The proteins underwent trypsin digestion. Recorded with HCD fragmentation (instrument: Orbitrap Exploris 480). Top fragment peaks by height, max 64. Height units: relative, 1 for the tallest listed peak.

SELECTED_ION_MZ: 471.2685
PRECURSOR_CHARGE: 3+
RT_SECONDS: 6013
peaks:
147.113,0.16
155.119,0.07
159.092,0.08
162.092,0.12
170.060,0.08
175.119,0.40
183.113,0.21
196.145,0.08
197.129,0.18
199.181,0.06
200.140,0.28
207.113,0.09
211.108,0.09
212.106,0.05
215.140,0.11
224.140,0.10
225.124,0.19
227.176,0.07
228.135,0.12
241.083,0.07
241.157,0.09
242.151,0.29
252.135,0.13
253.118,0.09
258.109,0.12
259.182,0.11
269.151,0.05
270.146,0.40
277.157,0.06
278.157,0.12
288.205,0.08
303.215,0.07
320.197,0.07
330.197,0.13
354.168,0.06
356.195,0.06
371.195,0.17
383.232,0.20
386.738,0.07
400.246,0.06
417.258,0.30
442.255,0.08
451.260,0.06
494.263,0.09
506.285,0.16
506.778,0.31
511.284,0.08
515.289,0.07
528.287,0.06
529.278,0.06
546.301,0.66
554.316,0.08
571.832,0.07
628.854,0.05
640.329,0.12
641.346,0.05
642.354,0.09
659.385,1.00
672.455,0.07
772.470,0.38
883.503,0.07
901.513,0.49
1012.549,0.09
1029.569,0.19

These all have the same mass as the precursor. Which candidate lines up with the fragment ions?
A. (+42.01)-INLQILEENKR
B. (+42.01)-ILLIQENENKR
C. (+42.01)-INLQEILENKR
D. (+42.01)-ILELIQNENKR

The peptide is (+42.01)-INLQEILENKR (C). The b and y ion matches total 13 for A, 5 for B, 18 for C and 5 for D.

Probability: 0.85
Labelled peaks: [(175.119, "y1"), (303.215, "y2"), (417.258, "y3"), (546.301, "y4"), (659.385, "y5"), (330.197, "y5^2"), (772.470, "y6"), (386.738, "y6^2"), (901.513, "y7"), (451.260, "y7^2"), (1029.569, "y8"), (515.289, "y8^2"), (571.832, "y9^2"), (628.854, "y10^2"), (270.146, "b2"), (383.232, "b3"), (511.284, "b4"), (640.329, "b5"), (528.287, "y4-H2O"), (529.278, "y4-NH3"), (642.354, "y5-NH3"), (883.503, "y7-H2O"), (442.255, "y7-H2O^2"), (1012.549, "y8-NH3"), (506.285, "y8-H2O^2"), (506.778, "y8-NH3^2"), (252.135, "b2-H2O"), (253.118, "b2-NH3"), (494.263, "b4-NH3"), (242.151, "a2"), (199.181, "internal IL-CO"), (200.140, "internal NL-CO"), (227.176, "internal IL"), (228.135, "internal NL"), (258.109, "internal QE"), (356.195, "internal NLQ"), (371.195, "internal LQE")]